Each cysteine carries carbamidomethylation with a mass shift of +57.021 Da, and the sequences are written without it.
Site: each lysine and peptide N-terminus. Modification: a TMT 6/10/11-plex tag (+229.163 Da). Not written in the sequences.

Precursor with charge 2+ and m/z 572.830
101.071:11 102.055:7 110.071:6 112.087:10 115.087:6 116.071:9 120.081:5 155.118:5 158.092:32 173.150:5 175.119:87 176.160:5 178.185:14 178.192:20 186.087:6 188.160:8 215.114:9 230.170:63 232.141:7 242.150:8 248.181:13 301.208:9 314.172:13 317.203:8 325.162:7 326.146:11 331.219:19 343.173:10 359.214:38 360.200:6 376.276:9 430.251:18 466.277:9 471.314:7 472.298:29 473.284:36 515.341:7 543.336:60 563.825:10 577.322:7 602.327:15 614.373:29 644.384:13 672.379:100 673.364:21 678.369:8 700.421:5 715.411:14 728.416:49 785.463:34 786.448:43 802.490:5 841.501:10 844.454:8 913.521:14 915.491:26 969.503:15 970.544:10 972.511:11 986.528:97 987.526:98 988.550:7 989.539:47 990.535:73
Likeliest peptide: ELAELQGR (99%)
Modifications: only the fixed ones
Matched intensity: 51%
Bond coverage: 7 of 7
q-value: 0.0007
Protein match: Rootletin (CROCC, Q5TZA2)
Taxon: Homo sapiens
Peak annotations: 101.07 (imm Q), 102.06 (imm E), 112.09 (imm R-NH3), 158.09 (y1-NH3), 175.12 (y1), 186.09 (internal-QG), 215.11 (y2-NH3), 230.17 (tag ion), 232.14 (y2), 242.15 (internal-LQ), 314.17 (internal-LAE), 331.22 (a1), 343.17 (y3-NH3), 359.21 (b1), 360.20 (y3), 472.30 (b2), 473.28 (y4), 515.34 (a3), 543.34 (b3), 563.83 (prec-H2O++), 602.33 (y5), 644.38 (a4), 672.38 (b4), 673.36 (y6), 785.46 (b5), 786.45 (y7), 913.52 (b6), 970.54 (b7)

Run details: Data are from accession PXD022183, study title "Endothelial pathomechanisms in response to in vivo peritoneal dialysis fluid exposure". Organism: Homo sapiens. Micro-dissected arteriolar rings lysed in urea/thiourea/CHAPS buffer, FASP tryptic digestion, TMT 10-plex labelling, pooled, high-pH reverse-phase offline fractionation, low-pH nano-LC-MS/MS with data-dependent top-15 HCD on Orbitrap. Proteins were subjected to digestion with trypsin. Precursors were fragmented using HCD; instrument: Q Exactive.